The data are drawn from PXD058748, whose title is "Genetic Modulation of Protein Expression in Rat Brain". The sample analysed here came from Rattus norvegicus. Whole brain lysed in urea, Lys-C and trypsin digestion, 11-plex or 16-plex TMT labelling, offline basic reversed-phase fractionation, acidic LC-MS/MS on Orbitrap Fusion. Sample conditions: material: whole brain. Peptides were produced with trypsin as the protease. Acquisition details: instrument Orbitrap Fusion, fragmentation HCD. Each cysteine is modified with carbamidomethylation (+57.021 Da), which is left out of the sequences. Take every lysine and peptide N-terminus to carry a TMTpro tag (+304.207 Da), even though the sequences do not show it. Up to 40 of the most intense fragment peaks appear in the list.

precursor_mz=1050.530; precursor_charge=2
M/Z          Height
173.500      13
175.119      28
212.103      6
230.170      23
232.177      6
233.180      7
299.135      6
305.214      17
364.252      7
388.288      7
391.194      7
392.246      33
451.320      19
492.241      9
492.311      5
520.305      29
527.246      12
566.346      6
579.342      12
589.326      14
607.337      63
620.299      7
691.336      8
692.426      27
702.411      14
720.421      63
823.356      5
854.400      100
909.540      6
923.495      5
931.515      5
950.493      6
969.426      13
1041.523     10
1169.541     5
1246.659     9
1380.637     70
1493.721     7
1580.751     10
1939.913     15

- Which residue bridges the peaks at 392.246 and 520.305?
  Gap: 128.059 | Match: glutamine (Q) | Residue mass: 128.059

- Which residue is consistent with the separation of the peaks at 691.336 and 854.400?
  The difference is 163.064, which corresponds to tyrosine (Y), residue mass 163.063.

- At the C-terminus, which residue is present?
  R = arginine.

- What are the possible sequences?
  SQSLPNSLDYAQTSER [0.99]

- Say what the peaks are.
  854.400 y(7)
1380.637 y(12)
607.337 b(3)
720.421 b(4)
392.246 b(1)
520.305 b(2)
175.119 y(1)
692.426 a(4)
305.214 intact tag
589.326 b(3)-18
702.411 b(4)-18
969.426 y(8)
579.342 a(3)
527.246 internal PNSLD
1041.523 p-18^2
1580.751 y(14)
492.241 y(4)
1246.659 b(9)
691.336 y(6)
1493.721 y(13)
620.299 y(5)
364.252 a(1)
391.194 y(3)
299.135 internal PNS
212.103 internal PN
492.311 a(2)
931.515 b(6)
1169.541 y(10)

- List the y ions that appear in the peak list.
  y1, y3, y4, y5, y6, y7, y8, y10, y12, y13 and y14.

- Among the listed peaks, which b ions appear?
  b1, b2, b3, b4, b6 and b9.